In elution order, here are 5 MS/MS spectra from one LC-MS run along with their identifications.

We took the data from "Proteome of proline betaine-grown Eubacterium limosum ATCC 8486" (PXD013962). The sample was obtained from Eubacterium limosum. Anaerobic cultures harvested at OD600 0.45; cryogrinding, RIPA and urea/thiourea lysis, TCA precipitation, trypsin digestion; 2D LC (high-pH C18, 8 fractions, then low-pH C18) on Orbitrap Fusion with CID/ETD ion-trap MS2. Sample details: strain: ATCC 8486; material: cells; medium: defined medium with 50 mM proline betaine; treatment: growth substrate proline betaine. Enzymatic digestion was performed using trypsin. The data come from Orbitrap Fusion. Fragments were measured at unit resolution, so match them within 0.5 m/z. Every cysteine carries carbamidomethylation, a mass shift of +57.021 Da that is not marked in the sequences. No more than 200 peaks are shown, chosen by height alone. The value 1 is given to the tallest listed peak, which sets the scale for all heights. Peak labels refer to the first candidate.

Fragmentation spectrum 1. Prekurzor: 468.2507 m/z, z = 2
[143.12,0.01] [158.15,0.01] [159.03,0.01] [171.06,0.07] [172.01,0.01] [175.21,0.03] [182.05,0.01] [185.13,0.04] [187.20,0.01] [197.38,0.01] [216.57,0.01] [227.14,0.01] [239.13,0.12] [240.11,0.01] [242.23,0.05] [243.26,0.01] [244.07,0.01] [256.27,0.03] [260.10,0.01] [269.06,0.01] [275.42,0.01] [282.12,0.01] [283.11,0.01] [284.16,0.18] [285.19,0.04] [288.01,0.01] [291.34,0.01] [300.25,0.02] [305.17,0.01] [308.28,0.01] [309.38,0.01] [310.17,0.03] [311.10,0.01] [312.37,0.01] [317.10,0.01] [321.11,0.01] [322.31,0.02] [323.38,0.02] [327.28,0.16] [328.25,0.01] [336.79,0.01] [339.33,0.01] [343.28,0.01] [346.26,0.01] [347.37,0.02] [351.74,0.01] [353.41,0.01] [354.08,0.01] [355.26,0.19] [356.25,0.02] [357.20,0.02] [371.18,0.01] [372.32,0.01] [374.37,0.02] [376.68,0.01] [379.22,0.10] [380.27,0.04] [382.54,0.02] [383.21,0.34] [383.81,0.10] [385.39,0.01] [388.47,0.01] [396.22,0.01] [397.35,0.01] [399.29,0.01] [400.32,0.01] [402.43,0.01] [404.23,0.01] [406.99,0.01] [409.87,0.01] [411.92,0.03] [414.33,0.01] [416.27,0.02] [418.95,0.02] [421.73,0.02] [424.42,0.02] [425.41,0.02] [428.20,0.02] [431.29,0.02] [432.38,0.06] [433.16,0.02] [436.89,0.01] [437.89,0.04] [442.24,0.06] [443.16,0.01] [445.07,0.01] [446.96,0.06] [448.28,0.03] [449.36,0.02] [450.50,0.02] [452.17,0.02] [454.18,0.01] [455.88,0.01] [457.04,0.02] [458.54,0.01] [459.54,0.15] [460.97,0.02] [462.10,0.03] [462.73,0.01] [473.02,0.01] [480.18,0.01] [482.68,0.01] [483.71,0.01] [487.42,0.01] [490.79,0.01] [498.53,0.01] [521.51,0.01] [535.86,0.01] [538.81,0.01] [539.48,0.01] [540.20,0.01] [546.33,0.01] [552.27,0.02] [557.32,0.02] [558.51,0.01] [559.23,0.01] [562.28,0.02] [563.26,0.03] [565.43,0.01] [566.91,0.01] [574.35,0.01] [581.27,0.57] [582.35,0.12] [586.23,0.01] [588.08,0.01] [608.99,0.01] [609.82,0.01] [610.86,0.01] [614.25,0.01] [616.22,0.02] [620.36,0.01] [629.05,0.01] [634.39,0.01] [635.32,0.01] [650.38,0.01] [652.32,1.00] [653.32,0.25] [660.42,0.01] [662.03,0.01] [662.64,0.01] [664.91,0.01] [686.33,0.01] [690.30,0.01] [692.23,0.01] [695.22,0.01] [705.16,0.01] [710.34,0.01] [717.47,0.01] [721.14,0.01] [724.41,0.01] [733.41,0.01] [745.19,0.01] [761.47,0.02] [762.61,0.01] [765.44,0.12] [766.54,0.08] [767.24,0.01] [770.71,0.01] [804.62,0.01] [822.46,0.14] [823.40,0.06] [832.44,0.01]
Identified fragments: y(6) (652.32) | y(5) (581.27) | y(7)^2 (383.21) | y(6) M+1 (653.32) | b(4) (355.26) | b(3) (284.16) | p-18^2 (459.54) | y(8) (822.46) | y(7) (765.44) | y(5) M+1 (582.35) | y(3) (379.22) | b(2) (171.06) | y(8) M+1 (823.40) | a(5) (442.24) | y(3) M+1 (380.27) | y(8)^2 (411.92) | a(3) (256.27) | y(1) (175.21) | y(5)-18 (563.26) | y(4)-18 (448.28) | b(6) (557.32) | y(2) (322.31) | b(4) M+1 (356.25) | b(6) M+1 (558.51)
Peptide call: LGIADSGFR
P(correct): 0.99
Not ruled out: none in contention
Monoisotopic mass: 934.4872 Da | Precursor mass error: -0.4 ppm | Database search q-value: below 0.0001 | Protein match: Histidine triad nucleotide-binding protein (B2M23_12250, A0AAC9QVG4) | Location: 75-83

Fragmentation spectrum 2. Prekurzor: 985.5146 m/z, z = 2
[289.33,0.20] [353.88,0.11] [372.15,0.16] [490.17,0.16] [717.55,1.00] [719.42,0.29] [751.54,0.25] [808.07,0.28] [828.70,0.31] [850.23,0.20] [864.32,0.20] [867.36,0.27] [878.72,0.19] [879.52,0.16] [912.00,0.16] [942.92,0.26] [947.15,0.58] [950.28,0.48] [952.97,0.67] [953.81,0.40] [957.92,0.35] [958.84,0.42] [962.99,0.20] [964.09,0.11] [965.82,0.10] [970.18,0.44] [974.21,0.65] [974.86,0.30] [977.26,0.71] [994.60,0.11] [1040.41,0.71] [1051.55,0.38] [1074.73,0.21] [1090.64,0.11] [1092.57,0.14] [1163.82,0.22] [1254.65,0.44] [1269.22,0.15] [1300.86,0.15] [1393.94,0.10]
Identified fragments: y(7) (717.55) | y(11) (1163.82) | y(10)-18 (1074.73) | y(2) (289.33) | b(10) (878.72) | y(12) (1300.86) | y(10) (1092.57) | b(12) (1090.64) | b(15)-18 (1393.94)
Peptide call: GGIAQSGVHAVIYGTAAQNR
P(correct): 0.90
Not ruled out: none in contention
Monoisotopic mass: 1969.0130 Da | Precursor mass error: +0.9 ppm | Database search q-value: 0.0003 | Protein match: D-lactate dehydrogenase (cytochrome) (B2M23_12030, A0AAC9QV86) | Location: 385-404

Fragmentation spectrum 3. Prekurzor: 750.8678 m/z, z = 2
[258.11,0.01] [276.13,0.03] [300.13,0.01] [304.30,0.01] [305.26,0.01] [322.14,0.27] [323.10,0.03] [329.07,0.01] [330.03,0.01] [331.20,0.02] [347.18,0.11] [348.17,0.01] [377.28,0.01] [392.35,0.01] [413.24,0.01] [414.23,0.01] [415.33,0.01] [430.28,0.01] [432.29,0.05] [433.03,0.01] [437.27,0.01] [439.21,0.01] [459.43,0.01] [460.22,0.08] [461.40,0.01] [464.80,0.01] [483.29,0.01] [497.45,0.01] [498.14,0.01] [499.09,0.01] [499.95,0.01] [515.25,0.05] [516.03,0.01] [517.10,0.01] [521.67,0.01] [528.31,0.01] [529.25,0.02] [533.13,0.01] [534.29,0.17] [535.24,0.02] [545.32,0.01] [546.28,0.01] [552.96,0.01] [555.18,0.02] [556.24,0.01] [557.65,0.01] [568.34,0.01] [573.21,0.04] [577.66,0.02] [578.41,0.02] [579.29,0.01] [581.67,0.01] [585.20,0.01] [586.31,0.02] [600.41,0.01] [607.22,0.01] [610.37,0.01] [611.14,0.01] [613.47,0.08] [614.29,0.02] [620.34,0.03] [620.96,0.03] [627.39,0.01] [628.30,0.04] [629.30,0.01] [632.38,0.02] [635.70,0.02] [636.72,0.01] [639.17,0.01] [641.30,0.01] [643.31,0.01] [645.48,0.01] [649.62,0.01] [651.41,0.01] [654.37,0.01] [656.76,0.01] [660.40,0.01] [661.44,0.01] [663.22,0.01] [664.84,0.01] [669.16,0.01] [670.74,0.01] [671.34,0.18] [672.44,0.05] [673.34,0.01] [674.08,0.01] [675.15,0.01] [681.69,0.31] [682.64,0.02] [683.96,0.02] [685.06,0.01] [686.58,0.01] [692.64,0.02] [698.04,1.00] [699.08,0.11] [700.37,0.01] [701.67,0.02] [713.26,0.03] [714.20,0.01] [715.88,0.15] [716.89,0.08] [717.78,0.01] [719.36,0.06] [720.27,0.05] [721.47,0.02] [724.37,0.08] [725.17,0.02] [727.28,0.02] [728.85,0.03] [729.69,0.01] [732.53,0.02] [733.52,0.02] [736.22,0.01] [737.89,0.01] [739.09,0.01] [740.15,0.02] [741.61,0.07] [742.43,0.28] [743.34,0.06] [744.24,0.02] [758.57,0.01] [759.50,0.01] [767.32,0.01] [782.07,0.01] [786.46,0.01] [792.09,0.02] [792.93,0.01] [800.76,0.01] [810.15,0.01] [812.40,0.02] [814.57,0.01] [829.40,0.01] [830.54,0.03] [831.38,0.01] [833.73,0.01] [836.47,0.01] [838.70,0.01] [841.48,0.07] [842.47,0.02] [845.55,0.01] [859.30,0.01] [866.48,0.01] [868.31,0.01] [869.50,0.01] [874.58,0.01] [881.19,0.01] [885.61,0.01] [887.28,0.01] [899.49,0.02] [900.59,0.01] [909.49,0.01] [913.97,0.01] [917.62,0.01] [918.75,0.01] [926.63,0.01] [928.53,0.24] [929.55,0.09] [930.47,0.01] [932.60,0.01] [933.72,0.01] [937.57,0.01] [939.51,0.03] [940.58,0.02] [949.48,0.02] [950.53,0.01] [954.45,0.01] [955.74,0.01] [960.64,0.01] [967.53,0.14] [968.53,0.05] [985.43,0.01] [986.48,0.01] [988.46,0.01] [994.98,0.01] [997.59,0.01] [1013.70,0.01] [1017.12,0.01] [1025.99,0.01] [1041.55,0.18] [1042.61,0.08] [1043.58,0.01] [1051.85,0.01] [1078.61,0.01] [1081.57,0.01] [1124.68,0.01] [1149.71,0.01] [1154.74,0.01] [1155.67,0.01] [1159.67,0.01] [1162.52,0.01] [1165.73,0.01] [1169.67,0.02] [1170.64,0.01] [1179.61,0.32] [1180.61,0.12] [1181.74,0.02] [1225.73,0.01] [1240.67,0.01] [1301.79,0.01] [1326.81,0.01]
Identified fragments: b(11) (1179.61) | y(6) (742.43) | y(2) (322.14) | y(8) (928.53) | y(5) (671.34) | y(9) (1041.55) | y(4) (534.29) | b(9) (967.53) | b(11) M+1 (1180.61) | b(3) (347.18) | y(8) M+1 (929.55) | y(9) M+1 (1042.61) | y(6)-18 (724.37) | y(11)^2 (613.47) | b(4) (460.22) | y(7) (841.48) | y(6) M+1 (743.34) | b(9) M+1 (968.53) | a(4) (432.29) | y(5) M+1 (672.44) | b(5) (573.21) | b(2) (276.13) | b(8) (830.54) | a(9) (939.51) | a(6) (632.38) | y(4) M+1 (535.24) | y(7) M+1 (842.47) | y(6)-18 M+1 (725.17) | b(4) M+1 (461.40) | b(8) M+1 (831.38)
Peptide call: CDAIISVAHPDFR
P(correct): 0.99
Not ruled out: none in contention
Monoisotopic mass: 1499.7191 Da | Precursor mass error: +1.3 ppm | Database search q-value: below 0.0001

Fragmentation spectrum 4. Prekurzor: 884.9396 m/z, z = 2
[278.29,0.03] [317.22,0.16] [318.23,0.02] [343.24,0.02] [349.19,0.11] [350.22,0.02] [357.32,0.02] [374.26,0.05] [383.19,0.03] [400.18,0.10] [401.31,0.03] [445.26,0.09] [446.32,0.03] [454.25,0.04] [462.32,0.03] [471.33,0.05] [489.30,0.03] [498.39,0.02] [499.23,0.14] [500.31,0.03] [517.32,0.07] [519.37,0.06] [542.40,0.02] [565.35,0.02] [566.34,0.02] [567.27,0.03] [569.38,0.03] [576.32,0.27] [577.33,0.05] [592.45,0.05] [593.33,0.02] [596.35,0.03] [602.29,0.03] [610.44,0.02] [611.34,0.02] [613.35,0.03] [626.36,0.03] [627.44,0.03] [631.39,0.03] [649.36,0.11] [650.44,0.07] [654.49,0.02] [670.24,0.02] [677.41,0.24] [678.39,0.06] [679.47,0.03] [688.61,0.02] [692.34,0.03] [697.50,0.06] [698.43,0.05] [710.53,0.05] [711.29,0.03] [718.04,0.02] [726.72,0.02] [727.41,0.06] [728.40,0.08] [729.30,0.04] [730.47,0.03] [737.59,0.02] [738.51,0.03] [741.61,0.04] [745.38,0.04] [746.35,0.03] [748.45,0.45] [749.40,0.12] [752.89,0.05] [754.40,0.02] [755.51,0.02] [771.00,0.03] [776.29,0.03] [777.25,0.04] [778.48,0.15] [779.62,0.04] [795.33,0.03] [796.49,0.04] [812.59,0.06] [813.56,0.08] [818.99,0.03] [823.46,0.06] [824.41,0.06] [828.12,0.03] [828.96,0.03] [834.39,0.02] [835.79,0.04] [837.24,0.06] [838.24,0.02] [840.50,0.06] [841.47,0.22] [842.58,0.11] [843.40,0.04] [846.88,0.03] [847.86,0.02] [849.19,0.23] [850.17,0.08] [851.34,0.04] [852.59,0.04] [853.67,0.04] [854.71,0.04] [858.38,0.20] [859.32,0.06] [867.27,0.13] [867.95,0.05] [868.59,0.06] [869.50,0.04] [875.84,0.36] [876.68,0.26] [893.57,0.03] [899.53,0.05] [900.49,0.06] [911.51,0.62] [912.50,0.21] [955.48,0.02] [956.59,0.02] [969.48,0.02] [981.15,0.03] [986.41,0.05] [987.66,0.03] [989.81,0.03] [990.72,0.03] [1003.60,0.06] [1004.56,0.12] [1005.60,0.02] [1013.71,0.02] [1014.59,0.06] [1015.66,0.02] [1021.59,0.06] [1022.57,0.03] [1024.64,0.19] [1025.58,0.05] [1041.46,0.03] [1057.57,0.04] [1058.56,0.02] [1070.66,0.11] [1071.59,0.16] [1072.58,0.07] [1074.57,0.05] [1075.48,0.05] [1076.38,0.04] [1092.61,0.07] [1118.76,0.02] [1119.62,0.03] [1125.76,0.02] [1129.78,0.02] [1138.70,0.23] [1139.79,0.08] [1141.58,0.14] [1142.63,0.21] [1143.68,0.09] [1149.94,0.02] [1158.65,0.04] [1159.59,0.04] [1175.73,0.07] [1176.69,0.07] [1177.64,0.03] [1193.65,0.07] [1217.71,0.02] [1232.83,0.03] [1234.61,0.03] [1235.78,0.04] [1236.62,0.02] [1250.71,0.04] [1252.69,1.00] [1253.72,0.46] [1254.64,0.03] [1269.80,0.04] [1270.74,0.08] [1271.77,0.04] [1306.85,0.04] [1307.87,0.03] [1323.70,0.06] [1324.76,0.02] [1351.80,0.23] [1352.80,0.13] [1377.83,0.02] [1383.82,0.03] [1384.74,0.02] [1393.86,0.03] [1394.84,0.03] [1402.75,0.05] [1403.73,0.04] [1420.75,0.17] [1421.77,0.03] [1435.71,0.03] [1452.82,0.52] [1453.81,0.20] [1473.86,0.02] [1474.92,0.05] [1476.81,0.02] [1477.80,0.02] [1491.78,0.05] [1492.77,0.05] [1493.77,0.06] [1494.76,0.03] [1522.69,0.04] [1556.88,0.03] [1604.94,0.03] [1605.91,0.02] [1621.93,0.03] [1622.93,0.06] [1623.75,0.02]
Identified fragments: y(12) (1252.69) | y(9) (911.51) | y(14) (1452.82) | y(12) M+1 (1253.72) | y(8) (748.45) | p-18^2 (875.84) | y(6) (576.32) | y(7) (677.41) | y(11) (1138.70) | y(13) (1351.80) | b(8)-17 (841.47) | y(9) M+1 (912.50) | y(14) M+1 (1453.81) | b(8) (858.38) | y(10) (1024.64) | b(14) (1420.75) | b(3) (317.22) | b(5)-18 (499.23) | y(13) M+1 (1352.80) | y(8) M+1 (749.40) | b(9)-17 (1004.56) | b(8)-17 M+1 (842.58) | y(3) (349.19) | b(4)-18 (400.18) | y(4)-17 (445.26) | y(11) M+1 (1139.79) | b(7)-17 (728.40) | b(5) (517.32) | b(10) (1092.61) | b(11) (1193.65) | y(5) (519.37) | b(8) M+1 (859.32) | b(9) (1021.59) | b(8)-18 (840.50) | b(7)-18 (727.41) | y(7) M+1 (678.39) | b(15) (1491.78) | y(6) M+1 (577.33) | b(10)-18 (1074.57) | y(10) M+1 (1025.58) | b(14)-18 (1402.75) | b(15) M+1 (1492.77) | b(7) (745.38) | b(7)-17 M+1 (729.30) | b(12) (1250.71) | b(6) (631.39) | b(5)-18 M+1 (500.31) | y(4)-17 M+1 (446.32) | b(4)-18 M+1 (401.31) | b(14) M+1 (1421.77) | y(4) (462.32) | y(2) (278.29) | b(9) M+1 (1022.57) | b(6)-18 (613.35) | a(5) (489.30) | b(9)-17 M+1 (1005.60) | y(3) M+1 (350.22)
Peptide call: CGVTVNNLYATGGIAMK
P(correct): 0.99
Not ruled out: none in contention
Monoisotopic mass: 1767.8648 Da | Precursor mass error: -0.1 ppm | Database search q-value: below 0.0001 | Protein match: Ribulokinase (araB, A0AAC9QUT7) | Location: 434-450

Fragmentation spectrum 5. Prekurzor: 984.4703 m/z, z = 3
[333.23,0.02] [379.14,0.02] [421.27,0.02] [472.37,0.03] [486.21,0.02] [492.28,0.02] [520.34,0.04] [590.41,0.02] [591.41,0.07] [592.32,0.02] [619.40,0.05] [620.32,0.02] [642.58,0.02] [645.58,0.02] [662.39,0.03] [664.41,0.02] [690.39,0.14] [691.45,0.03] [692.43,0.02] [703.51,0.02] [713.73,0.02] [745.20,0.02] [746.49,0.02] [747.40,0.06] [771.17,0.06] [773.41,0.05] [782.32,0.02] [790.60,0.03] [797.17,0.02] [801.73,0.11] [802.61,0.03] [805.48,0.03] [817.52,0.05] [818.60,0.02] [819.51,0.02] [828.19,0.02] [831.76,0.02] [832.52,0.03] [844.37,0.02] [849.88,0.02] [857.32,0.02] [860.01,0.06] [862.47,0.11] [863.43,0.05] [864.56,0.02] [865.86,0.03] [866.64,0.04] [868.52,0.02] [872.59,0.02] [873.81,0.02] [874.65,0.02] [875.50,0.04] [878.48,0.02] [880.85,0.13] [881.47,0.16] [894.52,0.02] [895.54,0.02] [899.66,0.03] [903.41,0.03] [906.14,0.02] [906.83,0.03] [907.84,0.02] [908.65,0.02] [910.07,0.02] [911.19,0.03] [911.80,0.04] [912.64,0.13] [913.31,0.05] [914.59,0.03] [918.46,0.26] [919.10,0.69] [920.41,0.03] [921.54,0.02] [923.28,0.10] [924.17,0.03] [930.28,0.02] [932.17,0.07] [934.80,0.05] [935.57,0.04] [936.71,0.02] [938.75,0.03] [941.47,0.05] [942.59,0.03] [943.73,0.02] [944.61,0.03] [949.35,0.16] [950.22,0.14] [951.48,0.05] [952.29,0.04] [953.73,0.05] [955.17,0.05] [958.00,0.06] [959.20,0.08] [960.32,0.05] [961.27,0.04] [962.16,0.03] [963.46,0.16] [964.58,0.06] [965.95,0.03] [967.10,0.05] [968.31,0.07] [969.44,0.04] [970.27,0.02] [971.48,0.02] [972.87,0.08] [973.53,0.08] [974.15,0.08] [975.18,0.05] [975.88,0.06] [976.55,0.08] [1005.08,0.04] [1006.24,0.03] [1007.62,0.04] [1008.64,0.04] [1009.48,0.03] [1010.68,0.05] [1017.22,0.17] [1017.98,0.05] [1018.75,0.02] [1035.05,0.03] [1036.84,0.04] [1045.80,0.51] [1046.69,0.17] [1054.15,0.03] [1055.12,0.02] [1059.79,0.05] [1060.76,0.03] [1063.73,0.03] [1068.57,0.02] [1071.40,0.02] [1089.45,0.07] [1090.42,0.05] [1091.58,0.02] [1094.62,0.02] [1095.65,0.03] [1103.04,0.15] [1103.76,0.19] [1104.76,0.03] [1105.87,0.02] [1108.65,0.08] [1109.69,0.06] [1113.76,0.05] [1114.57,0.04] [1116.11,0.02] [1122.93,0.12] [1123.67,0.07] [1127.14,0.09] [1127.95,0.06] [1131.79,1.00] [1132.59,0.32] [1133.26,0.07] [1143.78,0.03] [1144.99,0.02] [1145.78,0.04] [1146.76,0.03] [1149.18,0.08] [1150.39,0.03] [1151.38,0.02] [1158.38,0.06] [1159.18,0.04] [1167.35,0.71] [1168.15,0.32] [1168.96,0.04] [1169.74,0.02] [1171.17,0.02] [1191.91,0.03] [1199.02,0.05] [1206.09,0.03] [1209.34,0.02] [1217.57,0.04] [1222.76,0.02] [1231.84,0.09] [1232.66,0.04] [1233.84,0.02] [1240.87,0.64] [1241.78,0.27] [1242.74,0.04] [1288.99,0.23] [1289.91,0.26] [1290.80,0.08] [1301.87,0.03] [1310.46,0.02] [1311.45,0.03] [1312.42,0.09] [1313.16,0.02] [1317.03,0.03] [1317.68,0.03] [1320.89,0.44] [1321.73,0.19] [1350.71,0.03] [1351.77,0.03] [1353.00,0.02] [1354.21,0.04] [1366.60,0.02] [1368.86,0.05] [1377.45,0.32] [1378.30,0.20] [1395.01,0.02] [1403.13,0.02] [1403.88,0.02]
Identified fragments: y(21)^2 (1131.79) | y(22)^2 (1167.35) | b(9) (919.10) | y(23)^2 (1240.87) | y(19)^2 (1045.80) | y(24)^2 (1320.89) | y(25)^2 (1377.45) | y(25)^3 (918.46) | y(9) or y(18)^2 (1017.22) | y(20)^2 (1103.04) | y(24)^3 (880.85) | y(21)-17^2 or y(21)-18^2 (1122.93) | y(14)^2 (801.73) | y(16)^2 (923.28) | y(23)-17^2 or y(23)-18^2 (1231.84) | y(8) (930.28)
Peptide call: VVLCFAGDGSTNEGNFHESLNLASVWK
P(correct): 0.99
Not ruled out: none in contention
Monoisotopic mass: 2950.3920 Da | Precursor mass error: -1.0 ppm | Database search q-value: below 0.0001